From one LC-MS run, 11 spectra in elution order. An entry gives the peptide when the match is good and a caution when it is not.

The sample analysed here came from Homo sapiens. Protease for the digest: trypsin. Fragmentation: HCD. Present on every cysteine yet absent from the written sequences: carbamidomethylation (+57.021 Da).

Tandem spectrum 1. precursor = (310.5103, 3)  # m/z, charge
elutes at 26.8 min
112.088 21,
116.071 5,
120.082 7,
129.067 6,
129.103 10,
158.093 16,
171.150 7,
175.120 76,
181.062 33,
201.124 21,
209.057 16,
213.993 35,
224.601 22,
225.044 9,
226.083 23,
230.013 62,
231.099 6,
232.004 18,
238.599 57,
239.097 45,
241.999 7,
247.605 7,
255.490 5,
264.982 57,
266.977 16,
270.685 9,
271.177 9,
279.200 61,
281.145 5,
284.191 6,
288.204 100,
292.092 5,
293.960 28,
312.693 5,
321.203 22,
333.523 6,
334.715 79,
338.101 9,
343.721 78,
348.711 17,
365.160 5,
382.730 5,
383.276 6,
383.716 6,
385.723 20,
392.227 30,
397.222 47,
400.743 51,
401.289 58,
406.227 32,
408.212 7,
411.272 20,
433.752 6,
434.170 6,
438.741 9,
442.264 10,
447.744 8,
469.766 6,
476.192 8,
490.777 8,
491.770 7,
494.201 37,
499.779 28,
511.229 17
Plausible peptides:
1. ENERLLR [0.99]
Mods: none
Precursor mass error: +0.0 ppm
Measured neutral mass: 928.509 Da
What each peak is:
112.088 21 imm. R-NH3,
116.071 5 ?,
120.082 7 ?,
129.067 6 ?,
129.103 10 ?,
158.093 16 y1-NH3+,
171.150 7 ?,
175.120 76 y1+,
181.062 33 ?,
201.124 21 ?,
209.057 16 ?,
213.993 35 ?,
224.601 22 ?,
225.044 9 ?,
226.083 23 b2-H2O+,
230.013 62 ?,
231.099 6 ?,
232.004 18 ?,
238.599 57 ?,
239.097 45 ?,
241.999 7 ?,
247.605 7 ?,
255.490 5 ?,
264.982 57 ?,
266.977 16 ?,
270.685 9 y4-NH3++,
271.177 9 y2-NH3+,
279.200 61 y4++,
281.145 5 ?,
284.191 6 ?,
288.204 100 y2+,
292.092 5 ?,
293.960 28 ?,
312.693 5 ?,
321.203 22 ?,
333.523 6 ?,
334.715 79 y5-H2O++,
338.101 9 ?,
343.721 78 y5++,
348.711 17 ?,
365.160 5 ?,
382.730 5 ?,
383.276 6 y3-H2O+,
383.716 6 ?,
385.723 20 ?,
392.227 30 y6-NH3++,
397.222 47 ?,
400.743 51 y6++,
401.289 58 y3+,
406.227 32 ?,
408.212 7 ?,
411.272 20 ?,
433.752 6 ?,
434.170 6 ?,
438.741 9 ?,
442.264 10 ?,
447.744 8 ?,
469.766 6 ?,
476.192 8 ?,
490.777 8 ?,
491.770 7 ?,
494.201 37 ?,
499.779 28 ?,
511.229 17 b4-H2O+

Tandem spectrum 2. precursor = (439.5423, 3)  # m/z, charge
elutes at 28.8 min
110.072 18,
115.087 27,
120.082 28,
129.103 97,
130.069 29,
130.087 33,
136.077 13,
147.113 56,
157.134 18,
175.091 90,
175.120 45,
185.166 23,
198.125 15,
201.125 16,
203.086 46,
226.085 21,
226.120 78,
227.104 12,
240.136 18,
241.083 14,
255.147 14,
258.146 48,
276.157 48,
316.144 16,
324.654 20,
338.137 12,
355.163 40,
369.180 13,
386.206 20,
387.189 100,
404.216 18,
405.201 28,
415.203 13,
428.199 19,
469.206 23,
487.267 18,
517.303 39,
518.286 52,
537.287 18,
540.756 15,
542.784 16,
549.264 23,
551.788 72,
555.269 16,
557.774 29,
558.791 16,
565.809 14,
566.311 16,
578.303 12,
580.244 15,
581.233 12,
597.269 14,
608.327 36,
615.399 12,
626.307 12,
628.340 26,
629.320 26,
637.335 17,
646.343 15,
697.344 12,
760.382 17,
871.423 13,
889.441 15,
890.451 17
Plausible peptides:
1. MAPQENQ[+0.9840]LQEK [0.55]
2. MAPQENQLQ[+0.9840]EK [0.30]
3. MAPQEN[+0.9840]QLQEK [0.10]
Positional isomers that this scan does not fully resolve.
Measured neutral mass: 1315.605 Da
What each peak is, assuming the first:
110.072 18 ?,
115.087 27 ?,
120.082 28 ?,
129.103 97 y1-H2O+,
130.069 29 y2-NH3++,
130.087 33 y1-NH3+,
136.077 13 ?,
147.113 56 y1+,
157.134 18 ?,
175.091 90 a2+,
175.120 45 ?,
185.166 23 ?,
198.125 15 int. PQ-CO,
201.125 16 ?,
203.086 46 b2+,
226.085 21 ?,
226.120 78 int. PQ,
227.104 12 ?,
240.136 18 ?,
241.083 14 ?,
255.147 14 ?,
258.146 48 y2-H2O+,
276.157 48 y2+,
316.144 16 ?,
324.654 20 ?,
338.137 12 ?,
355.163 40 int. PQE,
369.180 13 ?,
386.206 20 y3-H2O+,
387.189 100 y3-NH3+,
404.216 18 y3+,
405.201 28 ?,
415.203 13 ?,
428.199 19 b4+,
469.206 23 int. PQEN,
487.267 18 ?,
517.303 39 y4+,
518.286 52 ?,
537.287 18 ?,
540.756 15 ?,
542.784 16 ?,
549.264 23 y9-NH3++,
551.788 72 ?,
555.269 16 ?,
557.774 29 y9++,
558.791 16 ?,
565.809 14 ?,
566.311 16 ?,
578.303 12 ?,
580.244 15 ?,
581.233 12 ?,
597.269 14 ?,
608.327 36 ?,
615.399 12 ?,
626.307 12 ?,
628.340 26 ?,
629.320 26 y5-NH3+,
637.335 17 ?,
646.343 15 y5+,
697.344 12 ?,
760.382 17 y6+,
871.423 13 y7-H2O+,
889.441 15 ?,
890.451 17 ?

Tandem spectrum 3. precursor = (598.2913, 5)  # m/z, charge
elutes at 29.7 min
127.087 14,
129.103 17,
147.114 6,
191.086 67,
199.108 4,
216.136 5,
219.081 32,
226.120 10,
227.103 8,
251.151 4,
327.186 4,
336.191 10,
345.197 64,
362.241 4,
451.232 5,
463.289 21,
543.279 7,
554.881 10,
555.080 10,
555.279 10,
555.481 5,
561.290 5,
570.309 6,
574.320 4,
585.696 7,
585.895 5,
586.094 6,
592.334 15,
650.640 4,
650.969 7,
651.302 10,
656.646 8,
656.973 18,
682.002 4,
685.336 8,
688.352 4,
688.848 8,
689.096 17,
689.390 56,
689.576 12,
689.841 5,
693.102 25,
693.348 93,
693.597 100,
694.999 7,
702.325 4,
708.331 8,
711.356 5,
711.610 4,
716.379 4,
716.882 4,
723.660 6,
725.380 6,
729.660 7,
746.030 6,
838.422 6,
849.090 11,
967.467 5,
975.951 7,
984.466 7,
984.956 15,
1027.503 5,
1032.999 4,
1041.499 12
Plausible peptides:
1. M[+15.9949]APQENQLQEKENSRPDSSLPETSKK [0.90]
Mods: oxidation on M1
Precursor mass error: -3.4 ppm
Measured neutral mass: 2986.420 Da
What each peak is:
127.087 14 ?,
129.103 17 y1-H2O+,
147.114 6 y1+,
191.086 67 a2+,
199.108 4 ?,
216.136 5 ?,
219.081 32 b2+,
226.120 10 ?,
227.103 8 ?,
251.151 4 ?,
327.186 4 ?,
336.191 10 y6-H2O++,
345.197 64 y6++,
362.241 4 y3+,
451.232 5 ?,
463.289 21 y4+,
543.279 7 int. PETSK,
554.881 10 ?,
555.080 10 ?,
555.279 10 ?,
555.481 5 ?,
561.290 5 ?,
570.309 6 ?,
574.320 4 y5-H2O+,
585.696 7 ?,
585.895 5 ?,
586.094 6 ?,
592.334 15 y5+,
650.640 4 ?,
650.969 7 ?,
651.302 10 ?,
656.646 8 ?,
656.973 18 ?,
682.002 4 ?,
685.336 8 ?,
688.352 4 ?,
688.848 8 ?,
689.096 17 ?,
689.390 56 y6+,
689.576 12 ?,
689.841 5 ?,
693.102 25 ?,
693.348 93 ?,
693.597 100 ?,
694.999 7 ?,
702.325 4 ?,
708.331 8 ?,
711.356 5 ?,
711.610 4 ?,
716.379 4 y13++,
716.882 4 y13++ M+1,
723.660 6 ?,
725.380 6 ?,
729.660 7 ?,
746.030 6 ?,
838.422 6 ?,
849.090 11 ?,
967.467 5 ?,
975.951 7 ?,
984.466 7 ?,
984.956 15 ?,
1027.503 5 ?,
1032.999 4 ?,
1041.499 12 ?

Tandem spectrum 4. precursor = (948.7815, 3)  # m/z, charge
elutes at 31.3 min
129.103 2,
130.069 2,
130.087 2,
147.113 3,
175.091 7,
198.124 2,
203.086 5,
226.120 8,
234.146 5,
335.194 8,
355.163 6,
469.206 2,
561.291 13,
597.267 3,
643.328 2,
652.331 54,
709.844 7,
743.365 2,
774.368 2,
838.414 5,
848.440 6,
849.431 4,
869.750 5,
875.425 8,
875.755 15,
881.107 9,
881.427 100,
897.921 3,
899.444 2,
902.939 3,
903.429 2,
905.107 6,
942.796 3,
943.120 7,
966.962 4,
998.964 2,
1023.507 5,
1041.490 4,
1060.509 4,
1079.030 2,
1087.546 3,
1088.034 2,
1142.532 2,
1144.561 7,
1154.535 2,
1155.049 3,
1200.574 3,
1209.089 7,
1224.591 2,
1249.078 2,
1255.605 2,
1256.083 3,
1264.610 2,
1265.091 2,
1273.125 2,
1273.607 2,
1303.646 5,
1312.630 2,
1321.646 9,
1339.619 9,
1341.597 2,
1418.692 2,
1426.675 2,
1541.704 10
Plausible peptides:
1. MAPQENQLQEKEN[+0.9840]SRPDSSLPETSK [0.99]
Mods: deamidation on N13
Precursor mass error: -0.6 ppm
Measured neutral mass: 2843.323 Da
What each peak is:
129.103 2 y1-H2O+,
130.069 2 ?,
130.087 2 y1-NH3+,
147.113 3 y1+,
175.091 7 a2+,
198.124 2 int. PQ-CO,
203.086 5 b2+,
226.120 8 int. PQ,
234.146 5 y2+,
335.194 8 y3+,
355.163 6 int. PQE,
469.206 2 int. PQEN,
561.291 13 y5+,
597.267 3 int. PQENQ,
643.328 2 y12-H2O++,
652.331 54 y12++,
709.844 7 y13++,
743.365 2 ?,
774.368 2 y14++,
838.414 5 y15++,
848.440 6 y8+,
849.431 4 ?,
869.750 5 ?,
875.425 8 ?,
875.755 15 ?,
881.107 9 ?,
881.427 100 y23+++,
897.921 3 ?,
899.444 2 ?,
902.939 3 y16++,
903.429 2 ?,
905.107 6 y24+++,
942.796 3 prec-H2O+++,
943.120 7 prec-NH3+++,
966.962 4 y17++,
998.964 2 b17++,
1023.507 5 y18++,
1041.490 4 ?,
1060.509 4 y10+,
1079.030 2 y19-NH3++,
1087.546 3 y19++,
1088.034 2 ?,
1142.532 2 b20++,
1144.561 7 y20++,
1154.535 2 ?,
1155.049 3 ?,
1200.574 3 y21-NH3++,
1209.089 7 y21++,
1224.591 2 ?,
1249.078 2 ?,
1255.605 2 ?,
1256.083 3 ?,
1264.610 2 y22-NH3++,
1265.091 2 ?,
1273.125 2 y22++,
1273.607 2 ?,
1303.646 5 y12+,
1312.630 2 y23-H2O++,
1321.646 9 y23++,
1339.619 9 ?,
1341.597 2 ?,
1418.692 2 y13+,
1426.675 2 b12+,
1541.704 10 b13+

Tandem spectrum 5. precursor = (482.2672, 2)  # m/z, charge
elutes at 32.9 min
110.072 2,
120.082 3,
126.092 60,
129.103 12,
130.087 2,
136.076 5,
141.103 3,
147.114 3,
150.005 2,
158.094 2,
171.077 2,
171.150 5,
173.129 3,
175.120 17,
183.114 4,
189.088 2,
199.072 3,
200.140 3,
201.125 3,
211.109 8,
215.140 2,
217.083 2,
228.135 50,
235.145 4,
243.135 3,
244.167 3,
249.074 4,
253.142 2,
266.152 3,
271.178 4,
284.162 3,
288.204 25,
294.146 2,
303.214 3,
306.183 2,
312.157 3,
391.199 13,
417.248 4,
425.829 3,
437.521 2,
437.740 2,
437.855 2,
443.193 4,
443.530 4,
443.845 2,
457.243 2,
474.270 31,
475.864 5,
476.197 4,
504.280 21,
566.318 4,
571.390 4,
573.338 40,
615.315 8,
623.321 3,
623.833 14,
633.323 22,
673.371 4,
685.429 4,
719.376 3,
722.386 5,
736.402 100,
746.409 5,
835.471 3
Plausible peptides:
1. [+42.0106]-GKYVGELR [0.99]
Mods: acetylation on the N-terminus
Precursor mass error: +1.4 ppm
Measured neutral mass: 962.520 Da
What each peak is:
110.072 2 ?,
120.082 3 ?,
126.092 60 ?,
129.103 12 ?,
130.087 2 ?,
136.076 5 imm. Y,
141.103 3 ?,
147.114 3 ?,
150.005 2 ?,
158.094 2 y1-NH3+,
171.077 2 ?,
171.150 5 ?,
173.129 3 ?,
175.120 17 y1+,
183.114 4 ?,
189.088 2 ?,
199.072 3 ?,
200.140 3 a2+,
201.125 3 ?,
211.109 8 b2-NH3+,
215.140 2 int. EL-CO,
217.083 2 ?,
228.135 50 b2+,
235.145 4 ?,
243.135 3 int. EL,
244.167 3 ?,
249.074 4 ?,
253.142 2 ?,
266.152 3 ?,
271.178 4 y2-NH3+,
284.162 3 ?,
288.204 25 y2+,
294.146 2 ?,
303.214 3 ?,
306.183 2 ?,
312.157 3 ?,
391.199 13 b3+,
417.248 4 y3+,
425.829 3 ?,
437.521 2 ?,
437.740 2 ?,
437.855 2 ?,
443.193 4 ?,
443.530 4 ?,
443.845 2 ?,
457.243 2 y4-NH3+,
474.270 31 y4+,
475.864 5 ?,
476.197 4 ?,
504.280 21 ?,
566.318 4 ?,
571.390 4 ?,
573.338 40 y5+,
615.315 8 ?,
623.321 3 ?,
623.833 14 ?,
633.323 22 ?,
673.371 4 ?,
685.429 4 ?,
719.376 3 y6-NH3+,
722.386 5 ?,
736.402 100 y6+,
746.409 5 ?,
835.471 3 ?

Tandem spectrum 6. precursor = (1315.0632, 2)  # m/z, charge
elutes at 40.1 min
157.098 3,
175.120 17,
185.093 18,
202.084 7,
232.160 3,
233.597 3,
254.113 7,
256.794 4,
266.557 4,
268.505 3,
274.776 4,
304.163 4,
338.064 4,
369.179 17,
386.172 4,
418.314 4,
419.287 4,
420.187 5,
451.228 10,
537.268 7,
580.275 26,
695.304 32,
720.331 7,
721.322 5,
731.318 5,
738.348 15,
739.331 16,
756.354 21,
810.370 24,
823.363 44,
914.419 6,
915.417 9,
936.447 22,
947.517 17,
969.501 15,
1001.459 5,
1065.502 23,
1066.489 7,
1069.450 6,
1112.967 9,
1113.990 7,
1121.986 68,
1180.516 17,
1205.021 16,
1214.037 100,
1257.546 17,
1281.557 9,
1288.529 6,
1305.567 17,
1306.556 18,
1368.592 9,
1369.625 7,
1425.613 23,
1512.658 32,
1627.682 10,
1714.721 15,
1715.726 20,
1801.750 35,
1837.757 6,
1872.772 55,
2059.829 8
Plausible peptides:
1. NSPSPSSVASSDSGSTDEIQDEFER picked at isotope +1 [0.90]
Mods: none
Measured neutral mass: 2628.112 Da (M+1 peak)
What each peak is:
157.098 3 int. SP-CO,
175.120 17 y1+,
185.093 18 int. SP,
202.084 7 b2+,
232.160 3 ?,
233.597 3 ?,
254.113 7 ?,
256.794 4 ?,
266.557 4 ?,
268.505 3 ?,
274.776 4 ?,
304.163 4 y2+,
338.064 4 ?,
369.179 17 int. SPSP,
386.172 4 b4+,
418.314 4 ?,
419.287 4 ?,
420.187 5 ?,
451.228 10 y3+,
537.268 7 ?,
580.275 26 y4+,
695.304 32 y5+,
720.331 7 ?,
721.322 5 ?,
731.318 5 ?,
738.348 15 b8-H2O+,
739.331 16 b8-NH3+,
756.354 21 b8+,
810.370 24 b9-NH3+,
823.363 44 y6+,
914.419 6 b10+,
915.417 9 b10+ M+1,
936.447 22 y7+,
947.517 17 ?,
969.501 15 ?,
1001.459 5 b11+,
1065.502 23 y8+,
1066.489 7 ?,
1069.450 6 ?,
1112.967 9 ?,
1113.990 7 ?,
1121.986 68 y21++,
1180.516 17 y9+,
1205.021 16 y23-H2O++,
1214.037 100 y23++,
1257.546 17 y24++,
1281.557 9 y10+,
1288.529 6 ?,
1305.567 17 prec-H2O++,
1306.556 18 ?,
1368.592 9 y11+,
1369.625 7 ?,
1425.613 23 y12+,
1512.658 32 y13+,
1627.682 10 y14+,
1714.721 15 y15+,
1715.726 20 y15+ M+1,
1801.750 35 y16+,
1837.757 6 ?,
1872.772 55 y17+,
2059.829 8 ?

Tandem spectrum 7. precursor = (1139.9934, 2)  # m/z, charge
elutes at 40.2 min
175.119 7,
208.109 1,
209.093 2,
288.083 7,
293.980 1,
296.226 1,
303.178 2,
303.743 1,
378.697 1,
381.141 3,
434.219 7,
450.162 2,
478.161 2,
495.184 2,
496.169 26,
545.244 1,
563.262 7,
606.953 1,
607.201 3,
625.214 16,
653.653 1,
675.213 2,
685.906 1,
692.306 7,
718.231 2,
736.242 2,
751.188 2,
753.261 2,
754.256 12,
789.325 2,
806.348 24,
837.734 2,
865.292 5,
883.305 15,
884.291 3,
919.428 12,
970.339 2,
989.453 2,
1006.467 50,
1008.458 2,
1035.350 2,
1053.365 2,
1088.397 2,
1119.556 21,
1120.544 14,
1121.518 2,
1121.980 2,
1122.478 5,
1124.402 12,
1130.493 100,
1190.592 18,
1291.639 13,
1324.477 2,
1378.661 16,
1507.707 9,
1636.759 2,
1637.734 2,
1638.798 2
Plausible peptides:
1. QPDGDEEESTALSINEEMQR picked at isotope +1 [0.90]
Mods: none
Measured neutral mass: 2277.972 Da (M+1 peak)
What each peak is:
175.119 7 y1+,
208.109 1 b2-H2O+,
209.093 2 b2-NH3+,
288.083 7 int. DGD,
293.980 1 ?,
296.226 1 ?,
303.178 2 y2+,
303.743 1 ?,
378.697 1 ?,
381.141 3 b4-NH3+,
434.219 7 y3+,
450.162 2 ?,
478.161 2 ?,
495.184 2 b5-H2O+,
496.169 26 b5-NH3+,
545.244 1 y4-H2O+,
563.262 7 y4+,
606.953 1 ?,
607.201 3 ?,
625.214 16 b6-NH3+,
653.653 1 ?,
675.213 2 ?,
685.906 1 ?,
692.306 7 y5+,
718.231 2 ?,
736.242 2 ?,
751.188 2 ?,
753.261 2 b7-H2O+,
754.256 12 b7-NH3+,
789.325 2 y6-NH3+,
806.348 24 y6+,
837.734 2 ?,
865.292 5 ?,
883.305 15 b8-NH3+,
884.291 3 ?,
919.428 12 y7+,
970.339 2 b9-NH3+,
989.453 2 y8-NH3+,
1006.467 50 y8+,
1008.458 2 ?,
1035.350 2 ?,
1053.365 2 ?,
1088.397 2 b10+,
1119.556 21 y9+,
1120.544 14 ?,
1121.518 2 ?,
1121.980 2 ?,
1122.478 5 ?,
1124.402 12 ?,
1130.493 100 prec-H2O++,
1190.592 18 y10+,
1291.639 13 y11+,
1324.477 2 ?,
1378.661 16 y12+,
1507.707 9 y13+,
1636.759 2 y14+,
1637.734 2 ?,
1638.798 2 ?

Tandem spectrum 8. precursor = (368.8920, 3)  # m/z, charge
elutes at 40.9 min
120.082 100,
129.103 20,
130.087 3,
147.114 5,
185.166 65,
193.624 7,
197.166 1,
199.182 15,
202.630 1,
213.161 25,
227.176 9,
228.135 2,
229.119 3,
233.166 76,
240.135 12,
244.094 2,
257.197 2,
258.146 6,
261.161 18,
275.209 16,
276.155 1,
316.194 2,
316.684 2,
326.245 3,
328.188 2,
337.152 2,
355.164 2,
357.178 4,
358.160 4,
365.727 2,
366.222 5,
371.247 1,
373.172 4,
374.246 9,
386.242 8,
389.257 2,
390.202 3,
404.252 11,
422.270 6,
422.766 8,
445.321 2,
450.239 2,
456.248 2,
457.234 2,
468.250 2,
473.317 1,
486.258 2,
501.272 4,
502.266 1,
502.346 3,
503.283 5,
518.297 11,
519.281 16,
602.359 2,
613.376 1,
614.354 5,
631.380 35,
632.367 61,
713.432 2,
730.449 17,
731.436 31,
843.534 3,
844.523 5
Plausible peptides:
1. FILVLN[+0.9840]EKK [0.98]
Mods: deamidation on N6
Precursor mass error: -4.4 ppm
Measured neutral mass: 1103.654 Da
What each peak is:
120.082 100 imm. F,
129.103 20 y1-H2O+,
130.087 3 y1-NH3+,
147.114 5 y1+,
185.166 65 int. LV-CO,
193.624 7 y3-H2O++,
197.166 1 ?,
199.182 15 int. IL-CO,
202.630 1 y3++,
213.161 25 int. LV,
227.176 9 int. IL,
228.135 2 ?,
229.119 3 int. LN[+0.9840],
233.166 76 a2+,
240.135 12 int. EK-H2O,
244.094 2 ?,
257.197 2 y2-H2O+,
258.146 6 int. EK,
261.161 18 b2+,
275.209 16 y2+,
276.155 1 ?,
316.194 2 ?,
316.684 2 y5++,
326.245 3 int. ILV,
328.188 2 int. VLN[+0.9840],
337.152 2 ?,
355.164 2 int. N[+0.9840]EK-H2O,
357.178 4 ?,
358.160 4 ?,
365.727 2 ?,
366.222 5 y6++,
371.247 1 ?,
373.172 4 int. N[+0.9840]EK,
374.246 9 b3+,
386.242 8 y3-H2O+,
389.257 2 ?,
390.202 3 ?,
404.252 11 y3+,
422.270 6 ?,
422.766 8 y7++,
445.321 2 a4+,
450.239 2 ?,
456.248 2 ?,
457.234 2 int. VLN[+0.9840]E,
468.250 2 ?,
473.317 1 b4+,
486.258 2 int. LN[+0.9840]EK,
501.272 4 y4-H2O+,
502.266 1 ?,
502.346 3 ?,
503.283 5 ?,
518.297 11 ?,
519.281 16 y4+,
602.359 2 ?,
613.376 1 ?,
614.354 5 y5-H2O+,
631.380 35 ?,
632.367 61 y5+,
713.432 2 y6-H2O+,
730.449 17 ?,
731.436 31 y6+,
843.534 3 ?,
844.523 5 y7+

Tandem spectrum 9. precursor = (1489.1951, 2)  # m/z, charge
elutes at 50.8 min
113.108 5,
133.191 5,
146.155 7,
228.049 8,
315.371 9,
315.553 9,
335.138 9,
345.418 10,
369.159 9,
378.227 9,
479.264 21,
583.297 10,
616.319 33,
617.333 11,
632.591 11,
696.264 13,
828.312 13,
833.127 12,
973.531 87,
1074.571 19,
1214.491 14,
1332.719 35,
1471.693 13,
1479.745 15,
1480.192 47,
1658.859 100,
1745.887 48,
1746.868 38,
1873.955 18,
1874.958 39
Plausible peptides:
1. NGYNYTDQFGASPTEGSLTPFIHNAFK picked at isotope +1 [0.90]
Mods: none
Measured neutral mass: 2976.376 Da (M+1 peak)
What each peak is:
113.108 5 ?,
133.191 5 ?,
146.155 7 ?,
228.049 8 ?,
315.371 9 ?,
315.553 9 ?,
335.138 9 b3+,
345.418 10 ?,
369.159 9 ?,
378.227 9 ?,
479.264 21 y4+,
583.297 10 ?,
616.319 33 y5+,
617.333 11 ?,
632.591 11 ?,
696.264 13 b6-NH3+,
828.312 13 b7+,
833.127 12 ?,
973.531 87 y8+,
1074.571 19 y9+,
1214.491 14 b11-NH3+,
1332.719 35 ?,
1471.693 13 ?,
1479.745 15 ?,
1480.192 47 prec-NH3++,
1658.859 100 y15+,
1745.887 48 y16+,
1746.868 38 ?,
1873.955 18 y18+,
1874.958 39 y18+ M+1

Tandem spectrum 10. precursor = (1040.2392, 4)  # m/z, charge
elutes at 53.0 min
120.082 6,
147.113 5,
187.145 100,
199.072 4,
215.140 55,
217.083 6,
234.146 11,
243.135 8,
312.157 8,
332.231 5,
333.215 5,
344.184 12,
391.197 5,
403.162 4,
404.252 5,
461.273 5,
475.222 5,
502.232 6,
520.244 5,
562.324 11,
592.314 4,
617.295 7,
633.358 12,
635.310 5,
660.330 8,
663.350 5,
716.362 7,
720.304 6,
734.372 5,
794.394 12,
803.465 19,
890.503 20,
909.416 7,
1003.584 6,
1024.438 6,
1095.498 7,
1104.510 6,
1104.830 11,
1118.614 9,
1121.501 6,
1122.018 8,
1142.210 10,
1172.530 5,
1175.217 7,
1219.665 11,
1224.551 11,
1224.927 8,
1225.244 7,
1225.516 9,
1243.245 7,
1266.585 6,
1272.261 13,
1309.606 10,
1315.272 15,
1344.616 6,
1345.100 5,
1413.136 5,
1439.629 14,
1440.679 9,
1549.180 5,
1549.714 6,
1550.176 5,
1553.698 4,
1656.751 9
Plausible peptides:
1. TLESGFVITLTDGHSAWTGTVSESEISQEADDMAMEKGK [0.90]
Mods: none
Precursor mass error: +4.4 ppm
Measured neutral mass: 4156.928 Da
What each peak is:
120.082 6 imm. F,
147.113 5 y1+,
187.145 100 a2+,
199.072 4 int. ES-H2O,
215.140 55 b2+,
217.083 6 int. ES,
234.146 11 ?,
243.135 8 int. LE,
312.157 8 ?,
332.231 5 y3+,
333.215 5 ?,
344.184 12 b3+,
391.197 5 int. SGFV,
403.162 4 ?,
404.252 5 ?,
461.273 5 y4+,
475.222 5 ?,
502.232 6 ?,
520.244 5 ?,
562.324 11 ?,
592.314 4 y5+,
617.295 7 b6-H2O+,
633.358 12 ?,
635.310 5 b6+,
660.330 8 ?,
663.350 5 y6+,
716.362 7 b7-H2O+,
720.304 6 y13++,
734.372 5 b7+,
794.394 12 y7+,
803.465 19 ?,
890.503 20 ?,
909.416 7 y8+,
1003.584 6 ?,
1024.438 6 y9+,
1095.498 7 y10+,
1104.510 6 y31+++,
1104.830 11 ?,
1118.614 9 ?,
1121.501 6 y21++,
1122.018 8 ?,
1142.210 10 y32+++,
1172.530 5 ?,
1175.217 7 y33+++,
1219.665 11 ?,
1224.551 11 ?,
1224.927 8 ?,
1225.244 7 ?,
1225.516 9 ?,
1243.245 7 y35+++,
1266.585 6 ?,
1272.261 13 y36+++,
1309.606 10 ?,
1315.272 15 y37+++,
1344.616 6 ?,
1345.100 5 ?,
1413.136 5 ?,
1439.629 14 y13+,
1440.679 9 ?,
1549.180 5 y29++,
1549.714 6 ?,
1550.176 5 ?,
1553.698 4 ?,
1656.751 9 ?

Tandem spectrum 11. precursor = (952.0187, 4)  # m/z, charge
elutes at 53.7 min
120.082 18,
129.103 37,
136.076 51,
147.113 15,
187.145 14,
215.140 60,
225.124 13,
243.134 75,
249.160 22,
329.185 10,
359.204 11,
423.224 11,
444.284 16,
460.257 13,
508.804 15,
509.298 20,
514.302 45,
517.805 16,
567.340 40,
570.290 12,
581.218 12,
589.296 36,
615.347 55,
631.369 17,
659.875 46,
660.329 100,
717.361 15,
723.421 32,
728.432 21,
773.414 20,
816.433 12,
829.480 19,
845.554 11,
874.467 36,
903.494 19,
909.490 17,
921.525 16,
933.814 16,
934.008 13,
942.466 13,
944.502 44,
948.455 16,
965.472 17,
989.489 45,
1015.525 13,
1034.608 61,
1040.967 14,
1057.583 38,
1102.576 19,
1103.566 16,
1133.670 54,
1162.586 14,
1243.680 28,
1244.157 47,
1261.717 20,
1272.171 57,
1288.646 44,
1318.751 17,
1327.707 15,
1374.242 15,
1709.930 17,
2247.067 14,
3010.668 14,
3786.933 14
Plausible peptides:
1. RLGPGLEPTLVQGPGLSWVHPDGVGVQIDTITPEIR picked at isotope +1 [0.90]
Mods: none
Measured neutral mass: 3804.046 Da (M+1 peak)
What each peak is:
120.082 18 ?,
129.103 37 ?,
136.076 51 ?,
147.113 15 ?,
187.145 14 int. TL-CO,
215.140 60 int. TL,
225.124 13 int. LE-H2O,
243.134 75 int. LE,
249.160 22 ?,
329.185 10 ?,
359.204 11 ?,
423.224 11 ?,
444.284 16 ?,
460.257 13 ?,
508.804 15 b10-H2O++,
509.298 20 b10-NH3++,
514.302 45 y4+,
517.805 16 b10++,
567.340 40 b11++,
570.290 12 ?,
581.218 12 ?,
589.296 36 ?,
615.347 55 y5+,
631.369 17 b12++,
659.875 46 b13++,
660.329 100 ?,
717.361 15 ?,
723.421 32 b7+,
728.432 21 y6+,
773.414 20 ?,
816.433 12 ?,
829.480 19 y7+,
845.554 11 ?,
874.467 36 ?,
903.494 19 b9-H2O+,
909.490 17 ?,
921.525 16 b9+,
933.814 16 ?,
934.008 13 ?,
942.466 13 ?,
944.502 44 y8+,
948.455 16 ?,
965.472 17 ?,
989.489 45 ?,
1015.525 13 ?,
1034.608 61 b10+,
1040.967 14 ?,
1057.583 38 y9+,
1102.576 19 ?,
1103.566 16 ?,
1133.670 54 b11+,
1162.586 14 ?,
1243.680 28 y23++,
1244.157 47 ?,
1261.717 20 b12+,
1272.171 57 y24++,
1288.646 44 ?,
1318.751 17 b13+,
1327.707 15 y25-NH3++,
1374.242 15 b27++,
1709.930 17 y16+,
2247.067 14 ?,
3010.668 14 ?,
3786.933 14 ?